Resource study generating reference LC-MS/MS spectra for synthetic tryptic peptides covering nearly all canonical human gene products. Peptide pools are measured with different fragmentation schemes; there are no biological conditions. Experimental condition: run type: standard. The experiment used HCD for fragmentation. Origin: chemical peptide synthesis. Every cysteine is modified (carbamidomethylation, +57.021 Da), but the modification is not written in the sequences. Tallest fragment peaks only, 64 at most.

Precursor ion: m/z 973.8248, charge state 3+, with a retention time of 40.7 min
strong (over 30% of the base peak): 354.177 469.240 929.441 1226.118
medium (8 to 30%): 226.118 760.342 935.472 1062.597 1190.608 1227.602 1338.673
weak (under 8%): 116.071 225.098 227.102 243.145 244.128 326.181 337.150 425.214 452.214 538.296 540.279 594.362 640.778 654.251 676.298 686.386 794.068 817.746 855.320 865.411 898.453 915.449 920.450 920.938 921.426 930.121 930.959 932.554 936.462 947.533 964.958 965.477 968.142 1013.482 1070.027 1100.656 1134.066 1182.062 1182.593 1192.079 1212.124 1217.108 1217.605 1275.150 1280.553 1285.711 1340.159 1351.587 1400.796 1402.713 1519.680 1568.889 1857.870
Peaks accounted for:
| m/z | ion |
|---|---|
| 116.071 | y1 |
| 225.098 | b2 |
| 226.118 | y2-H2O |
| 227.102 | y2-NH3 |
| 244.128 | y2 |
| 354.177 | y3-H2O |
| 425.214 | internal APQQ |
| 452.214 | y4-NH3 |
| 469.240 | y4 |
| 540.279 | y5 |
| 594.362 | internal PALQLA |
| 640.778 | b12²⁺ |
| 654.251 | b6 |
| 676.298 | b13²⁺ |
| 760.342 | b15²⁺ |
| 855.320 | b8 |
| 865.411 | b17²⁺ |
| 920.938 | b18-NH3²⁺ |
| 929.441 | b18²⁺ |
| 968.142 | parent-NH3³⁺ |
| 1013.482 | b20²⁺ |
| 1062.597 | y10 |
| 1070.027 | b21²⁺ |
| 1134.066 | b22²⁺ |
| 1190.608 | b23²⁺ |
| 1217.108 | b24-H2O²⁺ |
| 1217.605 | b24-NH3²⁺ |
| 1226.118 | b24²⁺ |
| 1280.553 | b12 |
| 1338.673 | b26²⁺ |
| 1351.587 | b13 |
| 1400.796 | y13 |
| 1402.713 | b27²⁺ |
| 1519.680 | b15 |
| 1568.889 | y15 |
| 1857.870 | b18 |
Matches:
  SHADQDSNPKAEAPAPLQPALQLAPQQP (99%)
Chemical formula: C126H199N37O43
Error: +0.1 ppm
Precursor neutral mass: 2918.453 Da